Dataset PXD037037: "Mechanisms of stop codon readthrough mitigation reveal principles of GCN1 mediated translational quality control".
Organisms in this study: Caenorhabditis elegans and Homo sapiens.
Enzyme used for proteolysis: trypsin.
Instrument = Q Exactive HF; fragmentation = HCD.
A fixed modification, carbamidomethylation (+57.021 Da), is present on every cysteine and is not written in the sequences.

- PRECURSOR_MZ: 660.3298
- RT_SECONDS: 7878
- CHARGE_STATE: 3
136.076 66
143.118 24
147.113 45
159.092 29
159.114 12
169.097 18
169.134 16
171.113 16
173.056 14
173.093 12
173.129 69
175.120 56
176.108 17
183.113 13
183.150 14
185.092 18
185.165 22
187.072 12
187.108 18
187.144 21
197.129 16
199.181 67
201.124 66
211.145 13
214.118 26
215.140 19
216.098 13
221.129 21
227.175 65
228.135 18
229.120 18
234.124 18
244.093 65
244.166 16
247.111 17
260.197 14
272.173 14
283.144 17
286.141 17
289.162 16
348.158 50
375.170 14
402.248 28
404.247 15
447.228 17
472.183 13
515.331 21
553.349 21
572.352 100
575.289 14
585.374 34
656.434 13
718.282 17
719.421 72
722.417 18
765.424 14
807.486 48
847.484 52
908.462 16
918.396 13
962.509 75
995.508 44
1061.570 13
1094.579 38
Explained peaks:
173.13	a2
175.12	y1
183.11	b2-H2O
201.12	b2
244.09	int(DGA)
289.16	y2
348.16	b3
375.17	int(M[Oxidation]VQ)
402.25	y3
447.23	b4
515.33	y4
572.35	y5
575.29	b5
719.42	y6
847.48	y8
918.40	b8
962.51	y9
1061.57	y10
Rank 1: TVM[Oxidation]VQNNDVDGAFGLLNR
Probability: 0.99
Chemical formula: C83H135N25O29S
Theoretical neutral mass: 1977.9578 Da
Precursor error: +4.9 ppm
Matched intensity: 42%
Cleavages seen: 13 of 17
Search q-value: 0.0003
Taxon: Caenorhabditis elegans